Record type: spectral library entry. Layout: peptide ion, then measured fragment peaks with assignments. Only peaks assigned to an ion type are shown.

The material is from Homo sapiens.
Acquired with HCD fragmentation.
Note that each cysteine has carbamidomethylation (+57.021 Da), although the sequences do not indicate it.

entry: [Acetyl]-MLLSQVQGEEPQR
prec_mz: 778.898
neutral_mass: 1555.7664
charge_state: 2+
mz | height (%) | annotation
:--- | :--- | :---
175.121 | 8 | y1
199.110 | 2 | int(EP-CO)
199.182 | 4 | int(LL-CO)
201.125 | 5 | int(LS)
216.099 | 8 | int(SQ)
227.104 | 5 | int(EP)
227.177 | 5 | int(LL)
228.136 | 2 | int(QV)
287.145 | 82 | b2
296.198 | 7 | int(LLS-H2O)
314.209 | 6 | int(LLS)
315.169 | 7 | int(SQV)
329.185 | 7 | int(LSQ)
356.149 | 4 | int(EEP)
372.234 | 8 | a3
383.207 | 6 | y3-NH3
400.232 | 100 | b3
442.268 | 2 | int(LLSQ)
469.252 | 11 | b4-H2O
487.261 | 14 | b4
511.268 | 5 | y4-H2O
529.277 | 24 | y4
597.309 | 4 | b5-H2O
615.320 | 5 | b5
658.319 | 6 | y5
696.390 | 2 | b6-H2O
714.393 | 13 | b6
715.342 | 48 | y6
769.885 | 2 | precursor-H2O++
825.392 | 8 | y7-H2O
826.378 | 14 | y7-NH3
843.402 | 68 | y7
942.471 | 44 | y8
1052.530 | 4 | y9-H2O
1053.506 | 5 | y9-NH3
1070.531 | 21 | y9
1139.560 | 5 | b10-H2O
1140.533 | 7 | b10-NH3
1157.565 | 57 | b10
1270.642 | 9 | y11
Confidence: confident

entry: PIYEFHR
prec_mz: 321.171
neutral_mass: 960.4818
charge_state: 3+
mz | height (%) | annotation
:--- | :--- | :---
110.073 | 17 | imm. H
112.088 | 2 | imm. R-NH3
120.082 | 46 | imm. F
136.077 | 100 | imm. Y
156.594 | 14 | y2++
157.109 | 2 | y1-H2O
158.094 | 5 | y1-NH3
175.120 | 46 | y1
183.151 | 64 | a2
211.146 | 27 | b2
230.129 | 19 | y3++
249.162 | 39 | int(IY-CO)
265.121 | 31 | int(YE-CO)
277.160 | 9 | int(IY)
285.136 | 7 | int(FH)
285.646 | 12 | y4-H2O++
293.115 | 17 | int(YE)
294.169 | 7 | y2-H2O
295.152 | 7 | y2-NH3
312.180 | 48 | y2
315.167 | 2 | precursor-H2O+++
367.670 | 7 | y5-NH3++
374.210 | 14 | b3
376.182 | 21 | y5++
406.199 | 2 | int(IYE)
414.181 | 4 | int(EFH)
432.726 | 6 | y6++
442.224 | 5 | y3-NH3
459.250 | 83 | y3
475.261 | 2 | a4
503.256 | 7 | b4
570.282 | 15 | y4-H2O
588.294 | 98 | y4
733.346 | 5 | y5-H2O
734.335 | 5 | y5-NH3
751.358 | 77 | y5
Confidence: confident